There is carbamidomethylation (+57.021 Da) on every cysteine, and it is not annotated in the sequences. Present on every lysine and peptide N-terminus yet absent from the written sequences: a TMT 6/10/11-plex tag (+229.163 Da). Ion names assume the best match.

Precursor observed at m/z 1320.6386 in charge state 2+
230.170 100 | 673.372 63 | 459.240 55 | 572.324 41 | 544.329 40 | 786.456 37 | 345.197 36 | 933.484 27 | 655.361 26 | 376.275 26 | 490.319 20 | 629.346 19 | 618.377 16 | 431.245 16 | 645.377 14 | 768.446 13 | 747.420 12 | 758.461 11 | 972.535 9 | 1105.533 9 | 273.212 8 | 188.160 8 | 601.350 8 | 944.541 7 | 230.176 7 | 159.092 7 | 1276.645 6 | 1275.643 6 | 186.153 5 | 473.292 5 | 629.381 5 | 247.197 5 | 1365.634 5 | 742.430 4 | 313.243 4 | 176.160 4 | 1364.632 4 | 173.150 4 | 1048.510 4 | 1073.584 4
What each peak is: 376.275 y_1+; 490.319 y_2+; 618.377 y_3+; 747.420 y_4+; 933.484 y_6+; 1048.510 y_7+; 1105.533 y_8+; 1364.632 y_10+; 345.197 b_1+; 459.240 b_2+; 572.324 b_3+; 673.372 b_4+; 786.456 b_5+; 972.535 b_6+; 1073.584 b_7+; 1275.643 b_9+; 473.292 y_2-NH3+; 601.350 y_3-NH3+; 655.361 b_4-H2O+; 768.446 b_5-H2O+; 431.245 a_2+; 544.329 a_3+; 645.377 a_4+; 758.461 a_5+; 944.541 a_6+; 159.092 imm(W); 230.170 tag ion; 1276.645 b_9+ isotope; 1365.634 y_10+ isotope
Top hit: DNLTLWTSDMQGDGEEQNK picked at isotope +1, probability 90%
Mods: only the fixed ones
Share of listed intensity explained: 89%
Cleavages seen: 15 of 18
Stretches of unproven order: S8-D9, M10-Q11, G14-E15

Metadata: The specimen is from Mus musculus. Recorded for this sample: run type: fraction series; material: hippocampus; time: 12 months of age; extract: RIPA-insoluble fraction (8 M urea, 2% SDS); tmt mix: wild type and N40K transgenic; fraction: 36. Proteins were proteolysed with trypsin. Instrument: Q Exactive HF, HCD.